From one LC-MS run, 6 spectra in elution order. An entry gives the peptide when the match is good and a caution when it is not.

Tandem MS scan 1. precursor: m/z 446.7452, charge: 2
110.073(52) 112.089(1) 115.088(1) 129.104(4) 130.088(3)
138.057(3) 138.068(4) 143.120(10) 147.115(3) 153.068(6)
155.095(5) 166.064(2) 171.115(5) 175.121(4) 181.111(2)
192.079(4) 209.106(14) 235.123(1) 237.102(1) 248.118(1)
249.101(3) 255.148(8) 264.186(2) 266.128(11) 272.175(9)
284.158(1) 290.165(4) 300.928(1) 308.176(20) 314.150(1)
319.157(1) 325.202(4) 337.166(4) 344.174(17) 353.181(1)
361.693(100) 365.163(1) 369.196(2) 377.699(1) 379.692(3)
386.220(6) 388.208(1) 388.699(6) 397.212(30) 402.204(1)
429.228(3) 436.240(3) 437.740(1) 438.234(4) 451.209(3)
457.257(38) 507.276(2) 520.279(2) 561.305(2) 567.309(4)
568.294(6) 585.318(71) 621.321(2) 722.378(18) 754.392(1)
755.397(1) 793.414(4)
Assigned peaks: no ion series assigned
Candidate sequences: no peptide assigned

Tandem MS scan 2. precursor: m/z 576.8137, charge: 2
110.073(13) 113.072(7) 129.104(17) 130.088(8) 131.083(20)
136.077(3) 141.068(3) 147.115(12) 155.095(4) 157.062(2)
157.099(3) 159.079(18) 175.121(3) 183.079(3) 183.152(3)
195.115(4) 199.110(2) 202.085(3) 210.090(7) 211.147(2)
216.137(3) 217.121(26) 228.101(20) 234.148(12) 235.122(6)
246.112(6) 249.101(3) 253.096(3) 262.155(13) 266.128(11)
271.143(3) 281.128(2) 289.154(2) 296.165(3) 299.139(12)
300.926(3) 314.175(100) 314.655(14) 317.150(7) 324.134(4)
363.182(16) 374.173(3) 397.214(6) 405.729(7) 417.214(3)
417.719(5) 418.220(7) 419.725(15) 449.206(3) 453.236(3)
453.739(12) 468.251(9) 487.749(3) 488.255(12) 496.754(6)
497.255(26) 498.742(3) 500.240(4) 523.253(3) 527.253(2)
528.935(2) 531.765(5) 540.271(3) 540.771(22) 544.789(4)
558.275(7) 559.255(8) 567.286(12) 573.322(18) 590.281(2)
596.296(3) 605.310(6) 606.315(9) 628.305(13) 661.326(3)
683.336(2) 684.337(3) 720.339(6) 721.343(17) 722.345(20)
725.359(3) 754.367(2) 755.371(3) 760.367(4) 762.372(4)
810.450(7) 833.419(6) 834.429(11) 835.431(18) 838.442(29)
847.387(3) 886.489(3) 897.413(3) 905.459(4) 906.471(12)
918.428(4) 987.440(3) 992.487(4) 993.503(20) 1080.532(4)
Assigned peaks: no ion series assigned
Candidate sequences: unknown

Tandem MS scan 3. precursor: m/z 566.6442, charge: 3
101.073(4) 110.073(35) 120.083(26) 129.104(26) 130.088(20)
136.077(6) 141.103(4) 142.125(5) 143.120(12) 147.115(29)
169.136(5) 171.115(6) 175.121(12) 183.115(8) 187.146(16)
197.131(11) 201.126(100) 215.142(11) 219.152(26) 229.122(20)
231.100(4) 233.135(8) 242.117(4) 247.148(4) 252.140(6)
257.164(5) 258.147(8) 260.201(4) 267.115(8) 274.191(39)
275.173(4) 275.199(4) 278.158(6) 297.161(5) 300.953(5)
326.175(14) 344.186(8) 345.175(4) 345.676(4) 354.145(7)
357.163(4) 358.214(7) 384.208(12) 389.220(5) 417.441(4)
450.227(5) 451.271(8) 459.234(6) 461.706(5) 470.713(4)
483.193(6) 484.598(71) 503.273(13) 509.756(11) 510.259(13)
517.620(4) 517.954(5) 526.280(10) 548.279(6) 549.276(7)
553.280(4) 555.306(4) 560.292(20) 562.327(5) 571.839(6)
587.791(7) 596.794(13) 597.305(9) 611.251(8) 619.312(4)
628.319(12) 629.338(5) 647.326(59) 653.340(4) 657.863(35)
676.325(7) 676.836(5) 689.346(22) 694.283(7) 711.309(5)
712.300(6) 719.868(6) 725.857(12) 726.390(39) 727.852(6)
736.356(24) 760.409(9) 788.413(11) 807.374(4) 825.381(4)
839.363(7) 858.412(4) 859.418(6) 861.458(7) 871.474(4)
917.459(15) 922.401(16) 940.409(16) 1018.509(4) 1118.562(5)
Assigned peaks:
y1 +K	147.115
y2 +L	260.201
y6	562.327
y11 2+	571.839
y13 2+ +GD	657.863
y14 2+ +H	726.390
y14 3+	484.598
y15 3+ +V	517.620
b2 +FV	247.148
b3 +H	384.208
b14 2+	719.868
y1-H2O	129.104
y1-NH3	130.088
y4-NH3 2+	201.126
b10-NH3 2+	560.292
a2	219.152
imm. H	110.073
imm. F	120.083
y15 3+ M+1	517.954
Candidate sequences:
1. FVHGDVIRPDSGASLK (strong)
Formula: C75H120N22O23 | Mass error: +12.4 ppm | Explained intensity: 40% | Backbone bonds with an ion: 7 of 15

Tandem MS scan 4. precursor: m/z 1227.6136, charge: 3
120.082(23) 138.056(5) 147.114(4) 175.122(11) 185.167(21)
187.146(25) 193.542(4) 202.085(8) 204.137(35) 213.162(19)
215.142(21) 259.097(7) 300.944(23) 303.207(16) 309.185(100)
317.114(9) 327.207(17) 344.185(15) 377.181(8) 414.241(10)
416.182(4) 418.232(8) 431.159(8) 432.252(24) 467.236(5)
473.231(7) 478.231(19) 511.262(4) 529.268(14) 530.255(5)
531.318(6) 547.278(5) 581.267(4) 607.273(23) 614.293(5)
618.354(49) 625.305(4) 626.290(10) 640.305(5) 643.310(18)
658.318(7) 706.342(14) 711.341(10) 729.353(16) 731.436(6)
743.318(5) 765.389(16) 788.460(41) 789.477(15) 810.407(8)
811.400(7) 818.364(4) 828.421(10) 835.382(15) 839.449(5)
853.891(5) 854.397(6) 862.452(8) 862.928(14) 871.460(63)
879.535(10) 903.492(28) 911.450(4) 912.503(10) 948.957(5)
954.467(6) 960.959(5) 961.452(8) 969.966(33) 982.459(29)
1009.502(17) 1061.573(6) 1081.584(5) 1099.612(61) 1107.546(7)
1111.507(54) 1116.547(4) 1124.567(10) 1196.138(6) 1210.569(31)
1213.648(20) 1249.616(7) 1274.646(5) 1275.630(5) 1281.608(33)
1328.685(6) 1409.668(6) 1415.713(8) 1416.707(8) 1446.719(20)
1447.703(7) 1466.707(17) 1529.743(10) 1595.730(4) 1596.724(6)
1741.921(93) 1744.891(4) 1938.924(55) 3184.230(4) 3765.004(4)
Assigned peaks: no ion series assigned
Candidate sequences: none found

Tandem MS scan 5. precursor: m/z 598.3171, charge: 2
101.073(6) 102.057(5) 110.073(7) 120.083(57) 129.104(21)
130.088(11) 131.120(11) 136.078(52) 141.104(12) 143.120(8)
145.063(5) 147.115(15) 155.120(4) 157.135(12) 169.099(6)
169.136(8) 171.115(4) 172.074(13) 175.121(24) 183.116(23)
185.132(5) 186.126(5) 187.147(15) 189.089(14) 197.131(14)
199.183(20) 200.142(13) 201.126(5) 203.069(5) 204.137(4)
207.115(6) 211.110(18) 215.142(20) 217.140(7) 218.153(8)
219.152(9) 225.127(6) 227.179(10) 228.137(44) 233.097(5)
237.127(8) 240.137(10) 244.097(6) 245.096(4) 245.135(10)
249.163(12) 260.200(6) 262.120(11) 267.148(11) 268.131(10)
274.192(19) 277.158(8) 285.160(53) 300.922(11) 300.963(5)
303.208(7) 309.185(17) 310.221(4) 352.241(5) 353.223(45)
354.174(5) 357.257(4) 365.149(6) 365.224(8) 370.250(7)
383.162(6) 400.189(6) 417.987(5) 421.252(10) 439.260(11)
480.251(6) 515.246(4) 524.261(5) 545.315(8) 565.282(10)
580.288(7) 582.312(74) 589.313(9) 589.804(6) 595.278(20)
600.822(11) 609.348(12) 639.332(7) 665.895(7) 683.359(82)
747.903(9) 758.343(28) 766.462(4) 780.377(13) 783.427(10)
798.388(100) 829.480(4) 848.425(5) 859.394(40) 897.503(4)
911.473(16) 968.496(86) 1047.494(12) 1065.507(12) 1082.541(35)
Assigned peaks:
y1 +R	175.121
y4 +PFY	582.312
y5 +T	683.359
y6 +D	798.388
y7 +L	911.473
y8 +G	968.496
y9 +N	1082.541
b2 +IN	228.137
b3 +G	285.160
y4-NH3	565.282
y6-H2O	780.377
y9-NH3	1065.507
b2-NH3	211.110
b3-H2O	267.148
b3-NH3	268.131
a2	200.142
precursor-H2O 2+	589.313
precursor-NH3 2+	589.804
int GL-CO	143.120
int GL	171.115
int NG	172.074
int NGLD	400.189
imm. F	120.083
imm. Y	136.078
Candidate sequences:
1. INGLDTPFYR (very strong)
Formula: C55H82N14O16 | Mass error: +13.6 ppm | Explained intensity: 50% | Backbone bonds with an ion: 7 of 9

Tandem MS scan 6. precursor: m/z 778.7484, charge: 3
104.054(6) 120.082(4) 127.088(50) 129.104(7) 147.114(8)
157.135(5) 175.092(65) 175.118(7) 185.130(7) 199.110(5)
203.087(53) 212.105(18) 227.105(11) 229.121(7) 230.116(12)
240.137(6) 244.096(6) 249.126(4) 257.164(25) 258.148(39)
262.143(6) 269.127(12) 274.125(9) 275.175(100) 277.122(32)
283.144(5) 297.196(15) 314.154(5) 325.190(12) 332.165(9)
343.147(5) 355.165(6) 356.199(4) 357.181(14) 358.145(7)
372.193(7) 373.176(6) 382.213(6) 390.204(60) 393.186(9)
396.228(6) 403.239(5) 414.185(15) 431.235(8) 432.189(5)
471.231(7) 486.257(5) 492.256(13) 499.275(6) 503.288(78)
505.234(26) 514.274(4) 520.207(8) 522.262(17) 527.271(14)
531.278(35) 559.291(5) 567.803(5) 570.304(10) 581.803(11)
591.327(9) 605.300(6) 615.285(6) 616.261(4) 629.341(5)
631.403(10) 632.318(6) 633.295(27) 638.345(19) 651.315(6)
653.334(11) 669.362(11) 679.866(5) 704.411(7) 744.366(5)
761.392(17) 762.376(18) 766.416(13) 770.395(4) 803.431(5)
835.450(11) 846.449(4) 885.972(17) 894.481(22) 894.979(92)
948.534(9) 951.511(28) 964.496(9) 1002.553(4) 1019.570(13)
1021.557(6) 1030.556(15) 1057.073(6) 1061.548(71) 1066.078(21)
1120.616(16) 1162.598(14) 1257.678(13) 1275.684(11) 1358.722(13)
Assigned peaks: no ion series assigned
Candidate sequences: none found

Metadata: Sample details: material: bacterial cells; medium: meat simulation medium; time: exponential growth phase. Digestion enzyme: trypsin. Acquired on Q Exactive HF-X with HCD.